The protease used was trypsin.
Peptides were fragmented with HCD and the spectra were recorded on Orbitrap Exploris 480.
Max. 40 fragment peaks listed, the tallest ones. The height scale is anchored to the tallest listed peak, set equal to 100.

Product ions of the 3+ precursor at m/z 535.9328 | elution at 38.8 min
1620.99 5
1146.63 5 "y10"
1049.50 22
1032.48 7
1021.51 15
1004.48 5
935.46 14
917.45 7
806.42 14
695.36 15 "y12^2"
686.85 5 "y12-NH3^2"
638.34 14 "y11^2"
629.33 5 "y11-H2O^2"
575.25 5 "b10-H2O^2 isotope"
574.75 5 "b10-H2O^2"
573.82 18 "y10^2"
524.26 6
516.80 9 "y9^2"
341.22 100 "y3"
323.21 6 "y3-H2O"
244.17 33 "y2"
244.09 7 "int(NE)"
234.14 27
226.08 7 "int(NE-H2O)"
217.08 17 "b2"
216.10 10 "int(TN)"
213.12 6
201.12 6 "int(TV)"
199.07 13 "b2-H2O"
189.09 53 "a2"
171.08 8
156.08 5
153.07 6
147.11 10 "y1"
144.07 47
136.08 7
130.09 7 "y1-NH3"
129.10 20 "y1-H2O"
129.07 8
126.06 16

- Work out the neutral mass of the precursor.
  (m/z − 1.00728) × 3 = 1604.777 Da.

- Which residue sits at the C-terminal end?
  Lysine (K)

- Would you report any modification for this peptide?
  No modifications to list.

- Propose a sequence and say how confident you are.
  DTNENSTFRTVPPK (high)

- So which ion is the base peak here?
  mz=341.22; ion=y3; description=the last 3 residues (PPK), charge 1+

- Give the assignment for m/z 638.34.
  The ion observed at m/z 638.34 is y11^2. It represents the last 11 residues (ENSTFRTVPPK), charge 2+.

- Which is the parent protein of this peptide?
  E3 SUMO-protein ligase RanBP2-like (LOC113492734, A0A7E5VD10), residues 2334 to 2347.